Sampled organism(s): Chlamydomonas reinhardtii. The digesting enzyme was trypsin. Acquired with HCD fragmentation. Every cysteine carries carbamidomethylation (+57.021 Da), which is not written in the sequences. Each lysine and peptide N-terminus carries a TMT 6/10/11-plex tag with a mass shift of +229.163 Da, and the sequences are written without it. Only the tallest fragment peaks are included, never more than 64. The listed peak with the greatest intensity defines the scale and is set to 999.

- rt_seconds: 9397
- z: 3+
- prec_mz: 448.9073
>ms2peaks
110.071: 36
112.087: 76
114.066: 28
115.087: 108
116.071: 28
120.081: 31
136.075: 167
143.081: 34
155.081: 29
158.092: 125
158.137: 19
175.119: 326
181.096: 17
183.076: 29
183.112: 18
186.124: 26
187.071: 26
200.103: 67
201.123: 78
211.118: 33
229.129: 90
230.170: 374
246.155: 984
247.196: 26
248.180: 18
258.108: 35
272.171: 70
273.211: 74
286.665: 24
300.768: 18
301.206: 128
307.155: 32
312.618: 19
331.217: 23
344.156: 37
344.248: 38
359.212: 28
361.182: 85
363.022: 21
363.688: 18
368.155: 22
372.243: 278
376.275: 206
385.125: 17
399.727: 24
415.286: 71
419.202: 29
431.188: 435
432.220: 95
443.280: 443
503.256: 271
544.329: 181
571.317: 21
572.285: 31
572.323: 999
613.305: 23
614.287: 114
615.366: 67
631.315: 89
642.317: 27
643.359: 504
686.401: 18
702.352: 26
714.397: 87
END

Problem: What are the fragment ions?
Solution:
572.323 → b4
246.155 → y2
643.359 → b5
443.280 → b3
230.170 → whole tag
175.119 → y1
372.243 → b2
503.256 → y5
544.329 → a4
301.206 → b1
158.092 → y1-NH3
614.287 → y6-NH3
115.087 → AA-CO internal
432.220 → y4
229.129 → y2-NH3
631.315 → y6
714.397 → b6
361.182 → y3
112.087 → Imm-R-NH3
273.211 → a1
415.286 → a3
615.366 → a5
200.103 → AQ internal
344.248 → a2
344.156 → y3-NH3
258.108 → AAD internal
143.081 → AA internal
307.155 → y6-H2O(2+)
702.352 → y7
187.071 → AD internal
613.305 → y6-H2O
686.401 → a6
181.096 → y3(2+)

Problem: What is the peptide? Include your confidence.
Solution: {"AAAEAAQAADAR": "very high, 99%"}